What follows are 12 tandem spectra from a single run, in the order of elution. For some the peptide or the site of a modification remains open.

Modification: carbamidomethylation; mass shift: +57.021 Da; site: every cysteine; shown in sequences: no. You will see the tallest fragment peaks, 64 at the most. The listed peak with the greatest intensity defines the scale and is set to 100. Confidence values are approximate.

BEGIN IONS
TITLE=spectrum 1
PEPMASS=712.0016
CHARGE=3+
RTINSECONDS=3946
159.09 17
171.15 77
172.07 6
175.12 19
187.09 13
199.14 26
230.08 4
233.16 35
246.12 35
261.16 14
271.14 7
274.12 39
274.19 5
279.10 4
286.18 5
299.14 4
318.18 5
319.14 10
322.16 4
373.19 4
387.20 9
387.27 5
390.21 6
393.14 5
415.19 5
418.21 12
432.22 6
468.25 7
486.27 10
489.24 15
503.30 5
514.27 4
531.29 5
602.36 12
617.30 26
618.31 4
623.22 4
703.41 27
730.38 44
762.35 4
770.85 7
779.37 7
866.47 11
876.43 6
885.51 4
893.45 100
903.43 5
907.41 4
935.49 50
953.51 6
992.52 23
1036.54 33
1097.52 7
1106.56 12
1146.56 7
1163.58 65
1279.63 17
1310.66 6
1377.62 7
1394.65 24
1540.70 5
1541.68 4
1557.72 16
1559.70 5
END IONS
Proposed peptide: YGRISYYDGNSGDQIRNR
P(correct): 60%
Next best: none of these - 40%
Observed mass: 2132.983 Da
Fragment annotation: 175.12 is y(1); 770.85 is y(13)-NH3++; 779.37 is y(13)++; 903.43 is b(7); 1377.62 is y(12)-NH3; 1394.65 is y(12); 1540.70 is y(13)-NH3; 1557.72 is y(13)

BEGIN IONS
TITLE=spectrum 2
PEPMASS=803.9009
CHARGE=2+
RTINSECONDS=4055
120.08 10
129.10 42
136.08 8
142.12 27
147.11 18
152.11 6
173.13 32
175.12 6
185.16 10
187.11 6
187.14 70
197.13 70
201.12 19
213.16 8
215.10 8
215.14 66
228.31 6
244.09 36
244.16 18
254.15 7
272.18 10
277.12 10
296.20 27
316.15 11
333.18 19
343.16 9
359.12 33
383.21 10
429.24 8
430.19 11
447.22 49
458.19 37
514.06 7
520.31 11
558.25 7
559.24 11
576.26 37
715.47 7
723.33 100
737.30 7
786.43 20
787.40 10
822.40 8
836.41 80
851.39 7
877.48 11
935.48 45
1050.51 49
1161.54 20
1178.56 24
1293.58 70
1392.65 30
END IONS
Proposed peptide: ITVDQDVIFENGEK
P(correct): 99%
Next best: none close
Monoisotopic mass: 1605.7886 Da | Error: -0.9 ppm | Share of listed intensity explained: 85% | Observed mass: 1605.787 Da | Order not fixed by the main ion series: I1-T2, G12-E13
Fragment annotation: 120.08 is imm(F); 129.10 is y(1)-H2O; 147.11 is y(1); 173.13 is int TV-CO; 185.16 is int VI-CO; 187.11 is int VD-CO; 187.14 is a(2); 197.13 is b(2)-H2O; 201.12 is int TV; 213.16 is int VI; 215.10 is int VD; 215.14 is b(2); 244.09 is int DQ; 277.12 is int FE; 296.20 is b(3)-H2O; 316.15 is y(3)-NH3; 333.18 is y(3); 343.16 is int VDQ; 359.12 is int DQD; 429.24 is b(4); 430.19 is y(4)-NH3; 447.22 is y(4); 458.19 is int VDQD; 558.25 is y(5)-H2O; 559.24 is y(5)-NH3; 576.26 is y(5); 723.33 is y(6); 836.41 is y(7); 935.48 is y(8); 1050.51 is y(9); 1161.54 is y(10)-NH3; 1178.56 is y(10); 1293.58 is y(11); 1392.65 is y(12)

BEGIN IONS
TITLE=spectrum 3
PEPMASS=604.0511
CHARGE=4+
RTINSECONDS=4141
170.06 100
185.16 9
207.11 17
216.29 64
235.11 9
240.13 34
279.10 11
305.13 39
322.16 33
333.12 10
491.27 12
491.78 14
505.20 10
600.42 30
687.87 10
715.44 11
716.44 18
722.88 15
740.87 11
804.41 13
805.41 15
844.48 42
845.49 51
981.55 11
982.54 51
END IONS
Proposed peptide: WYAEKEYADYLHEDLAIRK
P(correct): 60%
Next best: none of these - 40%
Observed mass: 2412.175 Da
Fragment annotation: 322.16 is a(2); 491.27 is y(8)++; 600.42 is y(5); 715.44 is y(6); 844.48 is y(7); 981.55 is y(8)

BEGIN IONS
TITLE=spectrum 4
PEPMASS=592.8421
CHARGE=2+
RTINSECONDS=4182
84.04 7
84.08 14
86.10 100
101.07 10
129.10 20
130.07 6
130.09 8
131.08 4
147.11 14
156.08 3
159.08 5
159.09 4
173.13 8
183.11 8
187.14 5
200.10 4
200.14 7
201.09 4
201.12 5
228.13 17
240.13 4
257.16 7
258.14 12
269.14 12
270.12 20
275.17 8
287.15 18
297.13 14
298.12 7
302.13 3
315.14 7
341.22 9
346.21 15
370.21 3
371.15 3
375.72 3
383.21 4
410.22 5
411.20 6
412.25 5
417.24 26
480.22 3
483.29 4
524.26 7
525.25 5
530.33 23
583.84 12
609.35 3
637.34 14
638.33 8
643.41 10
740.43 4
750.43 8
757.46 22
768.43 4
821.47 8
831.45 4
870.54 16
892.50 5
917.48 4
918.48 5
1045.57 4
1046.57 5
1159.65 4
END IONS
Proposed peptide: QWINIIAAQK
P(correct): 99%
Next best: none close
Monoisotopic mass: 1183.6713 Da | Error: -1.4 ppm | Share of listed intensity explained: 77% | Observed mass: 1183.670 Da | Order not fixed by the main ion series: Q1-W2
Fragment annotation: 84.04 is imm(Q-NH3); 84.08 is imm(K-NH3); 86.10 is imm(L/I); 101.07 is a(1); 129.10 is y(1)-H2O; 130.09 is y(1)-NH3; 147.11 is y(1); 159.09 is imm(W); 200.10 is int AQ; 200.14 is int IN-CO; 228.13 is int IN; 257.16 is y(2)-H2O; 258.14 is y(2)-NH3; 275.17 is y(2); 287.15 is a(2); 297.13 is b(2)-H2O; 298.12 is b(2)-NH3; 315.14 is b(2); 341.22 is int INI; 346.21 is y(3); 410.22 is b(3)-H2O; 412.25 is int NIIA; 417.24 is y(4); 524.26 is b(4)-H2O; 525.25 is b(4)-NH3; 530.33 is y(5); 583.84 is precursor-H2O++; 637.34 is b(5)-H2O; 638.33 is b(5)-NH3; 643.41 is y(6); 740.43 is y(7)-NH3; 750.43 is b(6)-H2O; 757.46 is y(7); 821.47 is b(7)-H2O; 870.54 is y(8); 892.50 is b(8)-H2O

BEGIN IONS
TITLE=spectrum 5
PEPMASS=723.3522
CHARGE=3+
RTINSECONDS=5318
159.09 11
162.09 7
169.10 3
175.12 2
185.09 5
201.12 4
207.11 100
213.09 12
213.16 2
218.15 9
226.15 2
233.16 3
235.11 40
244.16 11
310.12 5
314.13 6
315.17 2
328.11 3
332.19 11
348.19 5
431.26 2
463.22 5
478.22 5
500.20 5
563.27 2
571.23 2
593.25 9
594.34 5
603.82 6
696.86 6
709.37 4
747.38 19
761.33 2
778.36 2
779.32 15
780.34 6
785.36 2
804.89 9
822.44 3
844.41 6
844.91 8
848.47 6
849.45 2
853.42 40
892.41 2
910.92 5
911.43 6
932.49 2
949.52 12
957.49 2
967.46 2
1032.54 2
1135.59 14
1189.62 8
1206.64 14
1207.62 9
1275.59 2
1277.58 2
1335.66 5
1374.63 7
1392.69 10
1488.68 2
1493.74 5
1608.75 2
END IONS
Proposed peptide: SFLDPDTGEAWTNRFVNAK
P(correct): 99%
Next best: none close
Monoisotopic mass: 2167.0334 Da | Error: +0.6 ppm | Share of listed intensity explained: 77% | Observed mass: 2167.035 Da | Order not fixed by the main ion series: S1-F2, N13-F15, A18-K19
Fragment annotation: 159.09 is imm(W); 185.09 is int DP-CO; 201.12 is y(2)-NH3; 207.11 is a(2); 213.09 is int DP; 218.15 is y(2); 235.11 is b(2); 314.13 is int PDT; 315.17 is y(3)-NH3; 328.11 is int DPD; 332.19 is y(3); 348.19 is b(3); 431.26 is y(4); 463.22 is b(4); 500.20 is int PDTGE; 571.23 is int PDTGEA; 603.82 is y(10)++; 696.86 is y(12)++; 747.38 is y(13)++; 804.89 is y(14)++; 844.41 is y(15)-H2O++; 844.91 is y(15)-NH3++; 848.47 is y(7); 853.42 is y(15)++; 910.92 is y(16)++; 911.43 is y(16)++ 13C; 932.49 is y(8)-NH3; 949.52 is y(8); 967.46 is y(17)++; 1135.59 is y(9); 1189.62 is y(10)-NH3; 1206.64 is y(10); 1335.66 is y(11); 1392.69 is y(12); 1493.74 is y(13); 1608.75 is y(14)

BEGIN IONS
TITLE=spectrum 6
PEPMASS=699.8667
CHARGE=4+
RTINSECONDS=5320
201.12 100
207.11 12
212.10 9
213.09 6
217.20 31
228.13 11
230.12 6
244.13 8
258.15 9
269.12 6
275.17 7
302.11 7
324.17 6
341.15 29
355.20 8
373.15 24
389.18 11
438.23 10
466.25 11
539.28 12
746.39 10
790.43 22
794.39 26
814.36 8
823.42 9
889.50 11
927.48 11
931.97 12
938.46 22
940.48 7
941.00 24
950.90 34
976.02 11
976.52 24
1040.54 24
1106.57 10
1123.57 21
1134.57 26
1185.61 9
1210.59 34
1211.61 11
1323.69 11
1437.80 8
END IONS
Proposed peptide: SLVGATGMEASLDKILSGKDGQVTYQK
P(correct): 90%
Next best: none close
Monoisotopic mass: 2795.4375 Da | Error: +0.1 ppm | Share of listed intensity explained: 51% | Observed mass: 2795.438 Da | Order not fixed by the main ion series: S1-L2, V3-T6, G7-M8, A10-I15, G18-K19, G21-V23, Q26-K27
Fragment annotation: 201.12 is b(2); 228.13 is int QV; 244.13 is int DK; 258.15 is y(2)-NH3; 275.17 is y(2); 438.23 is y(3); 539.28 is y(4); 823.42 is y(7); 938.46 is y(8); 976.02 is y(18)++; 976.52 is y(18)++ 13C; 1040.54 is y(19)++; 1106.57 is y(10)-NH3; 1123.57 is y(10); 1134.57 is y(21)++; 1210.59 is y(11); 1211.61 is y(23)-H2O++; 1323.69 is y(12)

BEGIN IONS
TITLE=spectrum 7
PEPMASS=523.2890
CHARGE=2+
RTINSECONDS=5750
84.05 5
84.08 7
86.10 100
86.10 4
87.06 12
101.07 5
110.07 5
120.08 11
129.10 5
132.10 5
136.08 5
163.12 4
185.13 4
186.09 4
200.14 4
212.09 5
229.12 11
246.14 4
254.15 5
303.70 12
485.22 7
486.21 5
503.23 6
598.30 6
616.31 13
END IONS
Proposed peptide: QMTAAIIANL
P(correct): 90%
Next best: none close
Monoisotopic mass: 1044.5638 Da | Error: -0.3 ppm | Share of listed intensity explained: 74% | Observed mass: 1044.563 Da | Order not fixed by the main ion series: Q1-A5, I7-A8
Fragment annotation: 84.05 is imm(Q-NH3); 86.10 is imm(L/I); 87.06 is imm(N); 101.07 is a(1); 132.10 is y(1); 185.13 is int AI; 186.09 is int AN; 229.12 is y(2)-NH3; 246.14 is y(2); 485.22 is b(5)-H2O; 486.21 is b(5)-NH3; 503.23 is b(5); 598.30 is b(6)-H2O; 616.31 is b(6)

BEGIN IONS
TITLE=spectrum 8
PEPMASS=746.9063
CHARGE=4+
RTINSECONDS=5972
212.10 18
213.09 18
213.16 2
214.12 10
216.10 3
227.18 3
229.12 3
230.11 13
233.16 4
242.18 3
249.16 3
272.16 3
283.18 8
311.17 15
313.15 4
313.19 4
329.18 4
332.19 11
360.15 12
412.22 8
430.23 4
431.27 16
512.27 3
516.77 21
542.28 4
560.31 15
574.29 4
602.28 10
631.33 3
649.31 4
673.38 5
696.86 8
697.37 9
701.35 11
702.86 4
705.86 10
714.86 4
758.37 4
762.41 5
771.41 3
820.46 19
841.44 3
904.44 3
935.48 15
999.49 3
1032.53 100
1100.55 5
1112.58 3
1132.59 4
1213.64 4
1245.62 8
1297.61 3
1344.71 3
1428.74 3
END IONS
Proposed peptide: GATVTGSGKPATLETGLVVNVPDFIEVGQK
P(correct): 90%
Next best: none close
Monoisotopic mass: 2983.5866 Da | Error: +3.2 ppm | Share of listed intensity explained: 81% | Observed mass: 2983.596 Da | Order not fixed by the main ion series: G1-T3, G6-S7, G8-G16, V19-V21, G28-K30
Fragment annotation: 212.10 is b(3)-H2O; 213.09 is int PD; 213.16 is int LV; 214.12 is int VN; 229.12 is int EV; 230.11 is b(3); 272.16 is int ATV; 283.18 is int GKP; 311.17 is b(4)-H2O; 313.19 is int VVN; 329.18 is b(4); 332.19 is y(3); 360.15 is int PDF; 412.22 is b(5)-H2O; 430.23 is b(5); 431.27 is y(4); 512.27 is int PATLE; 516.77 is y(9)++; 560.31 is y(5); 574.29 is b(7); 602.28 is int PDFIE; 673.38 is y(6); 701.35 is int PDFIEV; 705.86 is b(16)-H2O++; 714.86 is b(16)++; 762.41 is b(17)-H2O++; 771.41 is b(17)++; 820.46 is y(7); 935.48 is y(8); 1032.53 is y(9); 1344.71 is y(12); 1428.74 is b(16)

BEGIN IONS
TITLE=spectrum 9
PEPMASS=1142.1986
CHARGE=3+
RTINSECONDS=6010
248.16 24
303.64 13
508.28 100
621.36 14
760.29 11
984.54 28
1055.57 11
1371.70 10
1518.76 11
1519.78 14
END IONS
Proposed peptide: TDENHYLNDSSSGTASNIFSTQASYILPYTK
P(correct): 90%
Next best: none close
Monoisotopic mass: 3423.5743 Da | Error: -0.1 ppm | Share of listed intensity explained: 89% | Observed mass: 3423.574 Da | Order not fixed by the main ion series: T1-Y6, L7-I18, S20-Q22, S24-I26, P28-Y29, T30-K31
Fragment annotation: 248.16 is y(2); 508.28 is y(4); 621.36 is y(5); 760.29 is b(6); 984.54 is y(8); 1055.57 is y(9); 1371.70 is y(12); 1518.76 is y(13)

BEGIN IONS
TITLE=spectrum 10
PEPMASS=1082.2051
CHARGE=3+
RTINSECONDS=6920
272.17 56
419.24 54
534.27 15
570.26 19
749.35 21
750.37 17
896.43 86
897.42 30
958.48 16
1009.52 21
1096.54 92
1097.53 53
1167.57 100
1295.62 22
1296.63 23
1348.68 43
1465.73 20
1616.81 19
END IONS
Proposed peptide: VTSVEEAIEISNKSEYGLQASIFTNDFPR
P(correct): 90%
Next best: none close
Monoisotopic mass: 3243.5936 Da | Error: -0.0 ppm | Share of listed intensity explained: 77% | Observed mass: 3243.593 Da | Order not fixed by the main ion series: V1-E9, I10-E15, G17-L18, T24-N25, P28-R29
Fragment annotation: 272.17 is y(2); 419.24 is y(3); 534.27 is y(4); 749.35 is y(6); 896.43 is y(7); 958.48 is b(9); 1009.52 is y(8); 1096.54 is y(9); 1167.57 is y(10); 1295.62 is y(11); 1296.63 is y(11) 13C; 1465.73 is y(13); 1616.81 is b(15)

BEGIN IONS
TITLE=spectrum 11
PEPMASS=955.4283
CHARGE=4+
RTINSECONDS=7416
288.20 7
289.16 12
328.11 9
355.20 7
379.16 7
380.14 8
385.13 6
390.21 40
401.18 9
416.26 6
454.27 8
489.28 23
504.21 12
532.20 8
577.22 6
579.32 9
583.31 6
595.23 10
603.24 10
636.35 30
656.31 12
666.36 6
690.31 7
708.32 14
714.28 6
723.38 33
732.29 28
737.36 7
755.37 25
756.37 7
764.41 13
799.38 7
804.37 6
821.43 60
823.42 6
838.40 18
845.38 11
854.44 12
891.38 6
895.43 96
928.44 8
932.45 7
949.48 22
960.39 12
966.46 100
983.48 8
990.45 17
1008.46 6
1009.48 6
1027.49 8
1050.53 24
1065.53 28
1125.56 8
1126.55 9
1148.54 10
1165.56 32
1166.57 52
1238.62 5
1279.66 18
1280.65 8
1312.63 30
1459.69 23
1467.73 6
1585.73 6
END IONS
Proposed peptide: SEYSQIGGSVPDDGFAEIDGDGYFFDTQGQFVTNR
P(correct): 90%
Next best: none close
Monoisotopic mass: 3817.6656 Da | Error: +4.8 ppm | Share of listed intensity explained: 41% | Observed mass: 3817.684 Da | Order not fixed by the main ion series: S1-Y3, S4-Q5, G7-V10, P11-Y23, N34-R35
Fragment annotation: 289.16 is y(2); 328.11 is int PDD; 379.16 is int YSQ; 380.14 is b(3); 385.13 is int PDDG; 390.21 is y(3); 489.28 is y(4); 532.20 is int PDDGF; 577.22 is b(5)-H2O; 595.23 is b(5); 603.24 is int PDDGFA; 636.35 is y(5); 690.31 is b(6)-H2O; 708.32 is b(6); 764.41 is y(6); 821.43 is y(7); 891.38 is b(9)-H2O; 932.45 is y(8)-NH3; 949.48 is y(8); 990.45 is b(10)-H2O; 1008.46 is b(10); 1050.53 is y(9); 1148.54 is y(10)-NH3; 1165.56 is y(10); 1312.63 is y(11); 1459.69 is y(12)

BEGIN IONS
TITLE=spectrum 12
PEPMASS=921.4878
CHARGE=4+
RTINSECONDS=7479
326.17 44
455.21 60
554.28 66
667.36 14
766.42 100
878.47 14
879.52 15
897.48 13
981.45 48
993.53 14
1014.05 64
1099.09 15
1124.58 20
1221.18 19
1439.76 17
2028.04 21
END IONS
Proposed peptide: EAFPEVEVIAGTATAGIPHGAIIADKMNLPFAYIR
P(correct): 60%
Next best: none of these - 40%
Observed mass: 3681.922 Da
Fragment annotation: 326.17 is int PEV; 455.21 is int PEVE; 554.28 is y(9)-NH3++; 766.42 is y(6); 879.52 is y(7); 897.48 is b(27)+++; 1014.05 is y(18)++; 1099.09 is y(20)++; 1124.58 is y(9)

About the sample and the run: The specimen is from Streptococcus mutans serotype C. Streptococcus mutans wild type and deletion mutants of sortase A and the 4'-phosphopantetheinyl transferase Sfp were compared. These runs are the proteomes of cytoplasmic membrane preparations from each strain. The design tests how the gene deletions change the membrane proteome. The sample: material: cytoplasmic membrane; medium: Terleckyj defined medium; genotype: sfp deletion. The proteins had been digested by trypsin. The instrument in this experiment was Q Exactive HF.